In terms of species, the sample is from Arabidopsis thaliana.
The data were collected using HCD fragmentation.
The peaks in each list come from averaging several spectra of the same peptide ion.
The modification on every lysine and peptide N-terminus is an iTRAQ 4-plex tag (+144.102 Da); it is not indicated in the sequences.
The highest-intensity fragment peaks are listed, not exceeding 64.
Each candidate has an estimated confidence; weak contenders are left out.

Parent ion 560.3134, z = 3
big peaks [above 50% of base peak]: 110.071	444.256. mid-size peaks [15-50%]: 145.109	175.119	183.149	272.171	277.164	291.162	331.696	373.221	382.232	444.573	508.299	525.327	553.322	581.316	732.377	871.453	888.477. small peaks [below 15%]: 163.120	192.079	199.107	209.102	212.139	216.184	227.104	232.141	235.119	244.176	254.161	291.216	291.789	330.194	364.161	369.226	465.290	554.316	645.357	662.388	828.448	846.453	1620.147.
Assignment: VEAHPIPEHPRPR, probability 99%
PTMs: only the fixed ones
Calculated monoisotopic mass: 1677.9185 Da
Protein match: Geranylgeranyl diphosphate reductase, chloroplastic (CHLP, Q9CA67)
Residues: 310-322
Residues whose order the peaks leave open: P5-E8, P10-R11
Peak annotations:
ion	m/z
b(3)	444.26
H immonium	110.07
a(4)	553.32
b(4)	581.32
y(1)	175.12
b(2)	373.22
intact tag	145.11
y(4)-NH3	508.30
y(5) 2+	331.70
y(7)-NH3	871.45
b(4) 2+	291.16
y(4)	525.33
y(2)	272.17
b(1)	244.18
y(2)-H2O	254.16
int. HP	235.12
y(5)	662.39
int. AH	209.10
y(5)-NH3	645.36
parent-H2O 3+	554.32
int. PEH	364.16
int. PE-CO	199.11
int. PE	227.10
a(1)	216.18